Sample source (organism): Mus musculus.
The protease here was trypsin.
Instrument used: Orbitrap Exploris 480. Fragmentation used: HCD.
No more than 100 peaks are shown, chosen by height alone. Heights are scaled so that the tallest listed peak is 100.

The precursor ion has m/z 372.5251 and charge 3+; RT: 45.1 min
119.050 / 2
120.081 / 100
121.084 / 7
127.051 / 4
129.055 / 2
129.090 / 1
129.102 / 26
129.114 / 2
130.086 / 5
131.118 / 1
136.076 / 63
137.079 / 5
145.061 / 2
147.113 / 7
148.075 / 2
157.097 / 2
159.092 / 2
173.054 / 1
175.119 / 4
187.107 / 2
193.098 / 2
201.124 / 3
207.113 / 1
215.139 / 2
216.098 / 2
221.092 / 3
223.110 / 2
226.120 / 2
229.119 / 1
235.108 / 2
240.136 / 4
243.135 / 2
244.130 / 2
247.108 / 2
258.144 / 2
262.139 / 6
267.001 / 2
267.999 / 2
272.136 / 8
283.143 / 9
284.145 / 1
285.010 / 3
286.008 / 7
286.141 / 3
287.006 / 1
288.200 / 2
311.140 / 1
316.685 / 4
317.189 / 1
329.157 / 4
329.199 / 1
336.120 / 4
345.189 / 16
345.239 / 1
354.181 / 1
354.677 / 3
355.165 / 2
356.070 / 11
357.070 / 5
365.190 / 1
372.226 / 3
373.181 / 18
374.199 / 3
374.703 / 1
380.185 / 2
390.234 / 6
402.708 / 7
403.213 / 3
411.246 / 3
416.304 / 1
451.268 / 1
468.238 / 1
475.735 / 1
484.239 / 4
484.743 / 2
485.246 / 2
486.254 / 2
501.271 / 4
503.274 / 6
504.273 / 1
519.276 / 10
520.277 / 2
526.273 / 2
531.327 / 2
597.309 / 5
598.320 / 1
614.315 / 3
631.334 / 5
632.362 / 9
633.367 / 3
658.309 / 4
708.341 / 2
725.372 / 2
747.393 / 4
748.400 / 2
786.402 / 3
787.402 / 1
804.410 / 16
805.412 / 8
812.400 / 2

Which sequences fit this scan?
- GVFSQADVHR: 99%

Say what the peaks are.
175.119 y1, 411.246 y3, 526.273 y4, 597.309 y5, 725.372 y6, 812.400 y7, 157.097 b2, 708.341 y6-NH3, 354.181 y6-H2O++, 354.677 y6-NH3++, 129.102 a2, 286.141 int. ADV, 120.081 Imm-F, 129.114 Imm-R, 121.084 Imm-F iso1
Likely interfering peptide: FYGDLEKDK/3 at m/z 372.19, with 147.113 y1, 262.139 y2, 311.140 b2, 390.234 y3, 519.276 y4, 632.362 y5, 747.393 y6, 804.410 y7